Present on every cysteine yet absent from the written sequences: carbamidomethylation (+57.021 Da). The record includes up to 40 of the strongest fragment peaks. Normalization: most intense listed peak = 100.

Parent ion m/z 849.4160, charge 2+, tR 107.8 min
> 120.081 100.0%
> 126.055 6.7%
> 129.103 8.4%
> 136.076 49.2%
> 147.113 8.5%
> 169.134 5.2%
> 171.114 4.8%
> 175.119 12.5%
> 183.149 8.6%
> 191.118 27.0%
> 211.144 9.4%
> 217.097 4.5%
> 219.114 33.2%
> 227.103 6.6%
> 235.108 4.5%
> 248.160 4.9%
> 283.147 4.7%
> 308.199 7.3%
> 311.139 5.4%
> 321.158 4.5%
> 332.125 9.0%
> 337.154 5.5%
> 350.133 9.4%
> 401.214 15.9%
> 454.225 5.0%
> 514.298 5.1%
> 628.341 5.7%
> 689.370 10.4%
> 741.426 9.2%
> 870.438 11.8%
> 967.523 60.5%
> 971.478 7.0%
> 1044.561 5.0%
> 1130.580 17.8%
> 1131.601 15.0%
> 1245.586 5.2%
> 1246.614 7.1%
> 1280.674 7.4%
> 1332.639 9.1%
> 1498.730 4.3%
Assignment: FAFSDYPELNLPER
Reliability: 99%
Modified residues: none | Calculated mass: 1696.8097 Da | Precursor error: +4.6 ppm | Explained intensity: 77% | Backbone bonds with an ion: 9 of 13 | Measured neutral mass: 1696.817 Da
Ion assignments: 120.081 (imm(F)); 136.076 (imm(Y)); 175.119 (y(1)); 183.149 (internal LP-CO); 191.118 (a(2)); 211.144 (internal LP); 217.097 (internal FS-H2O); 219.114 (b(2)); 227.103 (internal PE); 235.108 (internal FS); 332.125 (internal FSD-H2O); 350.133 (internal FSD); 401.214 (y(3)); 454.225 (internal PELN); 514.298 (y(4)); 628.341 (y(5)); 741.426 (y(6)); 967.523 (y(8)); 1130.580 (y(9)); 1131.601 (y(9) 13C); 1332.639 (y(11))

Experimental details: Cleaved with trypsin. MS/MS on Q Exactive Plus, fragmentation by HCD.